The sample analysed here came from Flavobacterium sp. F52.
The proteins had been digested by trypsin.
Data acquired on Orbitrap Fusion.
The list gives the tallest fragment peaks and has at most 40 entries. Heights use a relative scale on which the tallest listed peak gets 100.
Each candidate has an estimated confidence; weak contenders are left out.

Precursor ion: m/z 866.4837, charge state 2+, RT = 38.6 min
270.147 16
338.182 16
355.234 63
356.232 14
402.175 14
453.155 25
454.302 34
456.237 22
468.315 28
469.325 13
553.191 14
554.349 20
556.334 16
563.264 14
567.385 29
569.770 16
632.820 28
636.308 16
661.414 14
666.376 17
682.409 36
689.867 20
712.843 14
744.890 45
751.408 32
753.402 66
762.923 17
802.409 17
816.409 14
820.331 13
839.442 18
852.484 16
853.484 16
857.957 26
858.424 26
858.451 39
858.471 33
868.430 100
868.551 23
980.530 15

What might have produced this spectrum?
#1 LIQIVDAIDGDKIYR (99%)

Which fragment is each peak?
  338.182 y2
  355.234 b3
  454.302 IQIV internal
  468.315 b4
  567.385 b5
  632.820 y11++
  682.409 b6
  744.890 y13-NH3++
  751.408 y6
  753.402 y13++
  857.957 prec-NH3++
  858.451 prec-NH3++ isotope

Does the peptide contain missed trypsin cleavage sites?
Missed sites: 1, after K12.

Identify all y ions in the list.
y2, y6, y11 and y13.

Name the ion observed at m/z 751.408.
Ion y6 is the peak at m/z 751.408: the last 6 residues (GDKIYR), charge 1+.